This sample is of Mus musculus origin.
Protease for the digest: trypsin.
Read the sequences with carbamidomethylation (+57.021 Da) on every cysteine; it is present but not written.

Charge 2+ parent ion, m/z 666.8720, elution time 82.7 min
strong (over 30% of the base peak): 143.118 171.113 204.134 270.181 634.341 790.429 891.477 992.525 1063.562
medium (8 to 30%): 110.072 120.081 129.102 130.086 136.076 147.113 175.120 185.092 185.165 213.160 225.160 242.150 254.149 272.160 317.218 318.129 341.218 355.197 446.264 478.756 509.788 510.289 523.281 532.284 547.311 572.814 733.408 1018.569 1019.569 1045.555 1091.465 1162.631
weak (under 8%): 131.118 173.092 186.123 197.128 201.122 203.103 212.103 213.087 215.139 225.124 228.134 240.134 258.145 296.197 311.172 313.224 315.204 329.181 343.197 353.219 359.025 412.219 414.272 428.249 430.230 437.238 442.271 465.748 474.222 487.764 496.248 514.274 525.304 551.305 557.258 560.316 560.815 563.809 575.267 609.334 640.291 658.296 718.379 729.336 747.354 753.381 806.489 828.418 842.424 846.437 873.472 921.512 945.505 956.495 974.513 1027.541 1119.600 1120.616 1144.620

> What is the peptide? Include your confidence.
  GIVATTGVSTEIGK - 99%

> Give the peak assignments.
y1 = 147.11, y2 = 204.13, y3 = 317.22, y4 = 446.26, y5 = 547.31, y6 = 634.34, y7 = 733.41, y8 = 790.43, y9 = 891.48, y10 = 992.53, y11 = 1063.56, y11(2+) = 532.28, y12 = 1162.63, b2 = 171.11, b3 = 270.18, b4 = 341.22, b5 = 442.27, y1-H2O = 129.10, y1-NH3 = 130.09, y2-H2O = 186.12, y4-H2O = 428.25, y9-H2O = 873.47, y9-H2O(2+) = 437.24, y10-H2O = 974.51, y10-H2O(2+) = 487.76, y11-H2O = 1045.56, y11-H2O(2+) = 523.28, y12-H2O = 1144.62, y12-H2O(2+) = 572.81, b6-H2O = 525.30, a2 = 143.12, a4 = 313.22, a5 = 414.27, int. AT = 173.09, int. TT-H2O = 185.09, int. IV-CO = 185.17, int. TT = 203.10, int. IV = 213.16, int. TGV-H2O = 240.13, int. VAT-H2O = 254.15, int. TGV = 258.15, int. VAT = 272.16, int. STE = 318.13

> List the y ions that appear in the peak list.
y1, y2, y3, y4, y5, y6, y7, y8, y9, y10, y11 and y12.

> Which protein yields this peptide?
Sarcoplasmic/endoplasmic reticulum calcium ATPase 1 (Atp2a1, Q8R429), residues 221 to 234.